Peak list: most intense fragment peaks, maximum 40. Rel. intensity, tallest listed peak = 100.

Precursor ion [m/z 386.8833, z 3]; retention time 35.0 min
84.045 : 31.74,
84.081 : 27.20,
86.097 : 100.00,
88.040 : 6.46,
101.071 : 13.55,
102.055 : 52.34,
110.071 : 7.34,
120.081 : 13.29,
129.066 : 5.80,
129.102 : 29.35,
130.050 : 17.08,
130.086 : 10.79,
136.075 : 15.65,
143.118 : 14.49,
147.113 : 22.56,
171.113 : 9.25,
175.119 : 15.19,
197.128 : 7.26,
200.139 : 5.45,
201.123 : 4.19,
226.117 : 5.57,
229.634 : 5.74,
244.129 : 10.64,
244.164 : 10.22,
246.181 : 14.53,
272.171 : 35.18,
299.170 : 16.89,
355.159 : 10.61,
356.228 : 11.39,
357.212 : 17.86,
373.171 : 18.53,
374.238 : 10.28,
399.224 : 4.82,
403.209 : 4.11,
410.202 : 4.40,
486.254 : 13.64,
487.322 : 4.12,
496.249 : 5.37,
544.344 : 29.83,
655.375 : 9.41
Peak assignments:
84.045 imm E-H2O
84.081 imm K-NH3
86.097 imm L/I
88.040 a(1)
101.071 imm Q
102.055 imm E
129.102 y(1)-H2O
130.086 y(1)-NH3
143.118 internal-GL-CO
147.113 y(1)
171.113 internal-GL
226.117 b(2)-H2O
244.129 b(2)
244.164 y(4)++
246.181 y(2)
299.170 internal-GLQ
355.159 b(3)-H2O
356.228 y(3)-H2O
357.212 y(3)-NH3
373.171 b(3)
374.238 y(3)
486.254 b(4)
487.322 y(4)
544.344 y(5)
655.375 y(6)-H2O
Top hit: DKELEGLQVK (prob. 0.99)
Modifications: none
Theoretical neutral mass: 1157.6292 Da
Error: -1.0 ppm
Intensity explained: 77%
Bonds covered: 8 of 9
Protein's organism: Homo sapiens
Precursor neutral mass: 1157.628 Da

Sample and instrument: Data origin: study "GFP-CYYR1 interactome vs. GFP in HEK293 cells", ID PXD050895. Sample origin: Homo sapiens. Experimental condition: strain: HEK293; material: cell lysate; extract: GFP-Trap affinity pull-down. The digesting enzyme was trypsin. MS instrument: Q Exactive HF-X | fragmentation: HCD.